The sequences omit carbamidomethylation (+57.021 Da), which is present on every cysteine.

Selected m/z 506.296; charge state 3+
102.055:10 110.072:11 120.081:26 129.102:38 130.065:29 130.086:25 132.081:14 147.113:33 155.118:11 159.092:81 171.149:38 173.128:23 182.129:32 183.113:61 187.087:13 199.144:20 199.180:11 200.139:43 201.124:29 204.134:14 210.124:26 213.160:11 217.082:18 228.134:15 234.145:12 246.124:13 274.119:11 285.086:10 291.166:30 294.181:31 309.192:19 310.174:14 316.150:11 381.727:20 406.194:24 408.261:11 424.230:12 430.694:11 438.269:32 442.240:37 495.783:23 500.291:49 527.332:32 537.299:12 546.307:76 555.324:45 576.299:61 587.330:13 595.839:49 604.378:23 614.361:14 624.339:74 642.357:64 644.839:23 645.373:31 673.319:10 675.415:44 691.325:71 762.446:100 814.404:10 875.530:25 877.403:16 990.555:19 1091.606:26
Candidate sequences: {"QVVVTDLSATRLSK": "99%"}
Modified residues: none
Molecular formula: C65H117N19O22
Calculated mass: 1515.8621 Da
Protein: Sorbitol dehydrogenase (SORD, Q00796)
Position in protein: 199-212
Stretches of unproven order: Q1-V2, T10-L12
Interpreted peaks: 129.102 y1-H2O, 130.086 y1-NH3, 147.113 y1, 171.149 int. VV-CO, 173.128 int. VT-CO, 183.113 int. VT-H2O, 199.144 int. VV, 200.139 a2, 201.124 int. VT, 210.124 b2-H2O, 217.082 int. TD, 228.134 b2, 234.145 y2, 294.181 y5-NH3++, 309.192 b3-H2O, 310.174 b3-NH3, 316.150 int. VTD, 381.727 y7++, 408.261 b4-H2O, 438.269 y8++, 495.783 y9++, 500.291 p-H2O+++, 537.299 y10-H2O++, 546.307 y10++, 587.330 y11-NH3++, 595.839 y11++, 604.378 y5, 624.339 b6-H2O, 645.373 y12++, 675.415 y6, 762.446 y7, 875.530 y8, 990.555 y9, 1091.606 y10
Further peaks fit a co-eluting peptide: RPTSISWDGLDSGK [z=3] - 204.134 y2, 291.166 y3, 406.194 y4, 442.240 b4, 555.324 b5, 576.299 y6, 642.357 b6, 691.325 y7, 877.403 y8

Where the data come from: Taxonomy: Homo sapiens. Sample details: method: Q Exactive, LC-MS/MS. Dissociation method: HCD.